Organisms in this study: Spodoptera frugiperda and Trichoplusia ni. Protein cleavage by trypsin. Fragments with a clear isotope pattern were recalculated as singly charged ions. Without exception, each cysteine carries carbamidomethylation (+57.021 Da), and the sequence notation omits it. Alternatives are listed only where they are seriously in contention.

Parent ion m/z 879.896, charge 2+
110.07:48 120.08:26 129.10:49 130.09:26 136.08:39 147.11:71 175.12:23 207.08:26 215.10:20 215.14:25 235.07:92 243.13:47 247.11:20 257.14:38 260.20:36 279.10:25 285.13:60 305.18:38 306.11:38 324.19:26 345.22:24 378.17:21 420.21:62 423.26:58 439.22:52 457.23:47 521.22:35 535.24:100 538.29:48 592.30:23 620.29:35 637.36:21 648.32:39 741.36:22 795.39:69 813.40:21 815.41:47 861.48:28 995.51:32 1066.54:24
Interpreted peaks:
147.11 y1
305.18 y3
420.21 y4
535.24 y5
648.32 y6
795.39 y7
995.51 y9
1066.54 y10
235.07 b2
306.11 b3
129.10 y1-H2O
130.09 y1-NH3
207.08 a2
120.08 immonium F
Leading candidate: M(+15.99)SASDANASIFLN(+0.98)DSAK 0.99
Modifications: oxidation on M1 and deamidation on N13
Theoretical neutral mass: 1757.7778 Da
Matched intensity: 44%
Cleavages seen: 10 of 16
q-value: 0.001
Neutral mass: 1757.777 Da